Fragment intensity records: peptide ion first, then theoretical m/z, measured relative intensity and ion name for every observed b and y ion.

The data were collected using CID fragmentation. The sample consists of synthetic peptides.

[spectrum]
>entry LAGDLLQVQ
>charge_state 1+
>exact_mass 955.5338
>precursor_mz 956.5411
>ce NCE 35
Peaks
- mass:357.177 y:30 label:b4
- mass:374.203 y:48 label:y3
- mass:470.261 y:84 label:b5
- mass:487.287 y:49 label:y4
- mass:583.345 y:132 label:b6
- mass:600.372 y:42 label:y5
- mass:711.404 y:321 label:b7
- mass:772.420 y:19 label:y7
- mass:810.472 y:1000 label:b8

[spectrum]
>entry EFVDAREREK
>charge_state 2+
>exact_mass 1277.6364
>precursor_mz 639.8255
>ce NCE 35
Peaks
- mass:276.155 y:17 label:y2
- mass:277.118 y:35 label:b2
- mass:359.204 y:13 label:y5^2+
- mass:359.680 y:13 label:b6^2+
- mass:376.187 y:5 label:b3
- mass:394.722 y:702 label:y6^2+
- mass:432.257 y:88 label:y3
- mass:452.236 y:40 label:y7^2+
- mass:491.214 y:16 label:b4
- mass:501.770 y:23 label:y8^2+
- mass:502.251 y:145 label:b8^2+
- mass:561.299 y:41 label:y4
- mass:562.251 y:24 label:b5
- mass:566.773 y:1000 label:b9^2+
- mass:717.400 y:9 label:y5
- mass:718.352 y:40 label:b6
- mass:788.437 y:41 label:y6
- mass:847.394 y:93 label:b7
- mass:903.464 y:15 label:y7
- mass:1002.533 y:9 label:y8
- mass:1003.496 y:16 label:b8
- mass:1132.538 y:8 label:b9

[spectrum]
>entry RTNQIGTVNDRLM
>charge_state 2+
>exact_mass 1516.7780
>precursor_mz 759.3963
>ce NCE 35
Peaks
- mass:258.156 y:10 label:b2
- mass:263.142 y:44 label:y2
- mass:372.199 y:63 label:b3
- mass:374.195 y:6 label:y6^2+
- mass:386.209 y:16 label:b7^2+
- mass:419.243 y:611 label:y3
- mass:453.229 y:5 label:y8^2+
- mass:492.765 y:5 label:b9^2+
- mass:500.258 y:101 label:b4
- mass:534.270 y:37 label:y4
- mass:550.278 y:11 label:b10^2+
- mass:613.342 y:186 label:b5
- mass:628.329 y:885 label:b11^2+
- mass:648.313 y:63 label:y5
- mass:670.363 y:138 label:b6
- mass:681.346 y:14 label:y12^2+
- mass:684.871 y:133 label:b12^2+
- mass:747.382 y:28 label:y6
- mass:771.411 y:54 label:b7
- mass:848.429 y:22 label:y7
- mass:870.479 y:146 label:b8
- mass:905.451 y:117 label:y8
- mass:984.522 y:81 label:b9
- mass:1018.535 y:69 label:y9
- mass:1099.549 y:1000 label:b10
- mass:1146.594 y:31 label:y10
- mass:1255.650 y:8 label:b11
- mass:1260.636 y:58 label:y11
- mass:1361.684 y:72 label:y12

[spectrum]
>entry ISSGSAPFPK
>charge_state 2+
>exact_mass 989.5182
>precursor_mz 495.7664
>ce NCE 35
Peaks
- mass:147.113 y:4 label:y1
- mass:201.123 y:270 label:b2
- mass:244.166 y:83 label:y2
- mass:288.155 y:13 label:b3
- mass:323.682 y:4 label:y6^2+
- mass:345.177 y:22 label:b4
- mass:352.192 y:1 label:y7^2+
- mass:391.234 y:11 label:y3
- mass:395.708 y:93 label:y8^2+
- mass:432.209 y:23 label:b5
- mass:439.224 y:54 label:y9^2+
- mass:488.287 y:138 label:y4
- mass:503.246 y:15 label:b6
- mass:559.324 y:77 label:y5
- mass:600.299 y:5 label:b7
- mass:646.356 y:90 label:y6
- mass:703.377 y:137 label:y7
- mass:747.367 y:62 label:b8
- mass:790.409 y:1000 label:y8
- mass:844.420 y:14 label:b9
- mass:877.441 y:205 label:y9

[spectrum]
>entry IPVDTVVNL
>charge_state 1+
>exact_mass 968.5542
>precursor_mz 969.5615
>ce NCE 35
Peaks
- mass:310.213 y:16 label:b3
- mass:345.213 y:24 label:y3
- mass:425.239 y:175 label:b4
- mass:444.282 y:1 label:y4
- mass:526.287 y:149 label:b5
- mass:545.329 y:44 label:y5
- mass:625.356 y:963 label:b6
- mass:660.356 y:51 label:y6
- mass:724.424 y:1000 label:b7
- mass:759.425 y:5 label:y7
- mass:838.467 y:954 label:b8
- mass:856.477 y:189 label:y8

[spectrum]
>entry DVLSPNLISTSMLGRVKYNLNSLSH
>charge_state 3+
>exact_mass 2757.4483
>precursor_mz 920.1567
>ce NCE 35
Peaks
- mass:279.138 y:1 label:y5^2+
- mass:328.187 y:37 label:b3
- mass:356.193 y:31 label:y3
- mass:392.701 y:3 label:y7^2+
- mass:415.219 y:41 label:b4
- mass:443.225 y:6 label:y4
- mass:474.233 y:10 label:y8^2+
- mass:512.271 y:28 label:b5
- mass:538.280 y:8 label:y9^2+
- mass:557.268 y:18 label:y5
- mass:626.314 y:51 label:b6
- mass:665.865 y:37 label:y11^2+
- mass:670.352 y:45 label:y6
- mass:694.376 y:26 label:y12^2+
- mass:739.398 y:49 label:b7
- mass:784.395 y:81 label:y7
- mass:816.438 y:68 label:y14^2+
- mass:842.459 y:209 label:b16^2+
- mass:852.483 y:135 label:b8
- mass:859.954 y:72 label:y15^2+
- mass:910.478 y:234 label:y16^2+
- mass:939.515 y:64 label:b9
- mass:947.458 y:31 label:y8
- mass:953.994 y:232 label:y17^2+
- mass:988.038 y:49 label:b18^2+
- mass:1010.536 y:180 label:y18^2+
- mass:1040.562 y:31 label:b10
- mass:1067.078 y:90 label:y19^2+
- mass:1075.553 y:41 label:y9
- mass:1101.601 y:12 label:b20^2+
- mass:1124.099 y:101 label:y20^2+
- mass:1127.594 y:22 label:b11
- mass:1158.623 y:29 label:b21^2+
- mass:1172.626 y:1000 label:y21^2+
- mass:1174.621 y:36 label:y10
- mass:1202.139 y:21 label:b22^2+
- mass:1216.142 y:636 label:y22^2+
- mass:1258.635 y:62 label:b12
- mass:1258.681 y:62 label:b23^2+
- mass:1302.197 y:148 label:b24^2+
- mass:1322.218 y:2 label:y24^2+
- mass:1330.723 y:27 label:y11
- mass:1371.719 y:19 label:b13
- mass:1387.744 y:8 label:y12
- mass:1428.740 y:63 label:b14
- mass:1500.828 y:2 label:y13
- mass:1584.841 y:5 label:b15
- mass:1683.910 y:77 label:b16
- mass:1718.901 y:4 label:y15

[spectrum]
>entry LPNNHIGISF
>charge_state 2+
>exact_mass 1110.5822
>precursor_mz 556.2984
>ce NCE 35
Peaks
- mass:166.086 y:81 label:y1
- mass:211.144 y:31 label:b2
- mass:253.118 y:523 label:y2
- mass:288.648 y:5 label:b5^2+
- mass:325.187 y:12 label:b3
- mass:337.187 y:3 label:y6^2+
- mass:345.190 y:10 label:b6^2+
- mass:366.202 y:27 label:y3
- mass:373.701 y:127 label:b7^2+
- mass:394.208 y:15 label:y7^2+
- mass:423.224 y:57 label:y4
- mass:430.243 y:178 label:b8^2+
- mass:439.230 y:20 label:b4
- mass:451.230 y:68 label:y8^2+
- mass:473.759 y:421 label:b9^2+
- mass:499.756 y:1000 label:y9^2+
- mass:536.308 y:122 label:y5
- mass:576.289 y:179 label:b5
- mass:673.367 y:32 label:y6
- mass:689.373 y:278 label:b6
- mass:746.394 y:229 label:b7
- mass:787.410 y:32 label:y7
- mass:859.478 y:607 label:b8
- mass:901.453 y:133 label:y8
- mass:946.510 y:93 label:b9
- mass:998.505 y:72 label:y9

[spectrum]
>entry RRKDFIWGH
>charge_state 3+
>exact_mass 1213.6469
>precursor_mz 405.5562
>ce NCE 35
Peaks
- mass:156.077 y:357 label:y1
- mass:157.108 y:36 label:b2^2+
- mass:200.092 y:15 label:y3^2+
- mass:213.098 y:214 label:y2
- mass:221.156 y:61 label:b3^2+
- mass:278.669 y:466 label:b4^2+
- mass:313.210 y:34 label:b2
- mass:330.169 y:30 label:y5^2+
- mass:387.682 y:311 label:y6^2+
- mass:399.178 y:547 label:y3
- mass:408.746 y:15 label:b6^2+
- mass:441.304 y:20 label:b3
- mass:451.730 y:7 label:y7^2+
- mass:501.785 y:152 label:b7^2+
- mass:512.262 y:24 label:y4
- mass:530.296 y:1000 label:b8^2+
- mass:556.331 y:15 label:b4
- mass:659.330 y:162 label:y5
- mass:703.400 y:1 label:b5
- mass:774.357 y:14 label:y6
- mass:816.484 y:2 label:b6
- mass:902.452 y:1 label:y7
- mass:1002.563 y:1 label:b7

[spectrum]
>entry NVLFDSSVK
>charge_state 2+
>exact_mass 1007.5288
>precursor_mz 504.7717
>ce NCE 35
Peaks
- mass:147.113 y:1 label:y1
- mass:214.119 y:228 label:b2
- mass:246.181 y:3 label:y2
- mass:268.140 y:2 label:y5^2+
- mass:327.203 y:145 label:b3
- mass:333.213 y:7 label:y3
- mass:398.216 y:11 label:y7^2+
- mass:420.245 y:11 label:y4
- mass:447.750 y:16 label:y8^2+
- mass:474.271 y:35 label:b4
- mass:535.272 y:56 label:y5
- mass:589.298 y:10 label:b5
- mass:676.330 y:5 label:b6
- mass:682.341 y:322 label:y6
- mass:763.362 y:1 label:b7
- mass:795.425 y:1000 label:y7
- mass:862.430 y:5 label:b8
- mass:894.493 y:2 label:y8

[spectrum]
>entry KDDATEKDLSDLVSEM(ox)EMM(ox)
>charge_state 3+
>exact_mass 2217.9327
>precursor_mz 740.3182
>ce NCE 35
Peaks
- mass:244.129 y:15 label:b2
- mass:266.124 y:8 label:b5^2+
- mass:297.094 y:43 label:y2
- mass:359.156 y:11 label:b3
- mass:426.136 y:23 label:y3
- mass:430.193 y:16 label:b4
- mass:452.206 y:19 label:b8^2+
- mass:508.748 y:35 label:b9^2+
- mass:531.241 y:20 label:b5
- mass:552.264 y:32 label:b10^2+
- mass:573.172 y:78 label:y4
- mass:660.284 y:47 label:b6
- mass:666.320 y:289 label:b12^2+
- mass:702.214 y:96 label:y5
- mass:715.854 y:896 label:b13^2+
- mass:759.370 y:92 label:b14^2+
- mass:780.336 y:18 label:y13^2+
- mass:788.378 y:16 label:b7
- mass:789.246 y:308 label:y6
- mass:823.891 y:143 label:b15^2+
- mass:888.315 y:110 label:y7
- mass:895.381 y:25 label:y15^2+
- mass:897.409 y:124 label:b16^2+
- mass:903.405 y:16 label:b8
- mass:930.899 y:16 label:y16^2+
- mass:961.930 y:353 label:b17^2+
- mass:988.413 y:33 label:y17^2+
- mass:1001.399 y:31 label:y8
- mass:1016.490 y:14 label:b9
- mass:1027.451 y:1000 label:b18^2+
- mass:1045.926 y:57 label:y18^2+
- mass:1103.521 y:15 label:b10
- mass:1116.426 y:16 label:y9
- mass:1203.458 y:34 label:y10
- mass:1218.548 y:15 label:b11
- mass:1316.542 y:2 label:y11
- mass:1331.633 y:13 label:b12
- mass:1430.701 y:3 label:b13
- mass:1431.569 y:3 label:y12
- mass:1789.754 y:1 label:y15

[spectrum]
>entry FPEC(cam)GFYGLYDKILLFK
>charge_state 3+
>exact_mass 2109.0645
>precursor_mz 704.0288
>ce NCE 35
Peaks
- mass:204.136 y:1 label:y3^2+
- mass:245.128 y:85 label:b2
- mass:294.181 y:153 label:y2
- mass:317.220 y:4 label:y5^2+
- mass:374.171 y:90 label:b3
- mass:381.268 y:108 label:y6^2+
- mass:407.265 y:118 label:y3
- mass:438.781 y:59 label:y7^2+
- mass:520.313 y:415 label:y8^2+
- mass:520.349 y:415 label:y4
- mass:534.202 y:41 label:b4
- mass:576.855 y:76 label:y9^2+
- mass:591.223 y:82 label:b5
- mass:605.366 y:139 label:y10^2+
- mass:633.433 y:255 label:y5
- mass:686.897 y:143 label:y11^2+
- mass:738.292 y:110 label:b6
- mass:739.326 y:47 label:b12^2+
- mass:760.432 y:97 label:y12^2+
- mass:761.528 y:172 label:y6
- mass:788.942 y:654 label:y13^2+
- mass:795.869 y:95 label:b13^2+
- mass:868.958 y:1000 label:y14^2+
- mass:876.555 y:263 label:y7
- mass:901.355 y:79 label:b7
- mass:958.376 y:176 label:b8
- mass:982.487 y:755 label:b16^2+
- mass:1039.619 y:263 label:y8
- mass:1071.460 y:233 label:b9
- mass:1152.703 y:26 label:y9
- mass:1209.724 y:71 label:y10
- mass:1234.524 y:76 label:b10
- mass:1349.551 y:103 label:b11
- mass:1372.787 y:36 label:y11
- mass:1477.646 y:6 label:b12
- mass:1519.856 y:1 label:y12
- mass:1576.877 y:10 label:y13
- mass:1590.730 y:10 label:b13
- mass:1703.814 y:2 label:b14
- mass:1736.908 y:1 label:y14
- mass:1816.898 y:1 label:b15

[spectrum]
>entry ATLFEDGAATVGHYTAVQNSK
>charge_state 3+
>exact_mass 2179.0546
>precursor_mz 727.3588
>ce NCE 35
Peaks
- mass:234.145 y:8 label:y2
- mass:286.176 y:37 label:b3
- mass:288.161 y:13 label:y5^2+
- mass:348.188 y:37 label:y3
- mass:374.203 y:14 label:y7^2+
- mass:433.245 y:97 label:b4
- mass:455.735 y:11 label:y8^2+
- mass:476.246 y:25 label:y4
- mass:552.775 y:143 label:y10^2+
- mass:562.287 y:69 label:b5
- mass:575.315 y:61 label:y5
- mass:602.309 y:142 label:y11^2+
- mass:646.352 y:109 label:y6
- mass:677.314 y:99 label:b6
- mass:688.352 y:300 label:y13^2+
- mass:734.336 y:5 label:b7
- mass:747.400 y:56 label:y7
- mass:752.381 y:438 label:y15^2+
- mass:767.862 y:36 label:b15^2+
- mass:803.381 y:27 label:b16^2+
- mass:805.373 y:68 label:b8
- mass:809.895 y:1000 label:y16^2+
- mass:876.410 y:78 label:b9
- mass:910.463 y:146 label:y8
- mass:916.944 y:15 label:b18^2+
- mass:973.966 y:17 label:b19^2+
- mass:977.457 y:137 label:b10
- mass:1047.522 y:62 label:y9
- mass:1076.526 y:12 label:b11
- mass:1104.543 y:23 label:y10
- mass:1133.547 y:17 label:b12
- mass:1203.612 y:4 label:y11
- mass:1534.717 y:2 label:b15

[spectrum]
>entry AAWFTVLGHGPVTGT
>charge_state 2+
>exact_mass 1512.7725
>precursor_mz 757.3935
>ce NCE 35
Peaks
- mass:278.135 y:116 label:y3
- mass:329.161 y:34 label:b3
- mass:334.672 y:2 label:y7^2+
- mass:377.203 y:3 label:y4
- mass:469.259 y:3 label:y10^2+
- mass:474.256 y:57 label:y5
- mass:476.229 y:18 label:b4
- mass:492.259 y:1 label:b9^2+
- mass:531.277 y:95 label:y6
- mass:569.296 y:14 label:b11^2+
- mass:577.277 y:36 label:b5
- mass:593.317 y:6 label:y12^2+
- mass:618.830 y:152 label:b12^2+
- mass:668.336 y:88 label:y7
- mass:669.354 y:865 label:b13^2+
- mass:676.345 y:129 label:b6
- mass:686.356 y:91 label:y13^2+
- mass:697.864 y:203 label:b14^2+
- mass:725.358 y:467 label:y8
- mass:789.429 y:229 label:b7
- mass:838.442 y:260 label:y9
- mass:846.451 y:70 label:b8
- mass:937.510 y:70 label:y10
- mass:983.510 y:151 label:b9
- mass:1038.558 y:72 label:y11
- mass:1040.531 y:116 label:b10
- mass:1137.584 y:6 label:b11
- mass:1185.626 y:37 label:y12
- mass:1236.652 y:1000 label:b12
- mass:1337.700 y:76 label:b13
- mass:1371.706 y:3 label:y13
- mass:1394.722 y:5 label:b14

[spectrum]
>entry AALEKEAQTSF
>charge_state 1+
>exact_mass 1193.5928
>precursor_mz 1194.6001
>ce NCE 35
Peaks
- mass:354.166 y:2 label:y3
- mass:385.208 y:84 label:b4
- mass:482.225 y:31 label:y4
- mass:513.303 y:126 label:b5
- mass:553.262 y:28 label:y5
- mass:642.346 y:513 label:b6
- mass:682.304 y:50 label:y6
- mass:713.383 y:549 label:b7
- mass:810.399 y:329 label:y7
- mass:841.441 y:1000 label:b8
- mass:939.442 y:157 label:y8
- mass:942.489 y:939 label:b9
- mass:1029.521 y:951 label:b10
- mass:1052.526 y:217 label:y9
- mass:1123.563 y:26 label:y10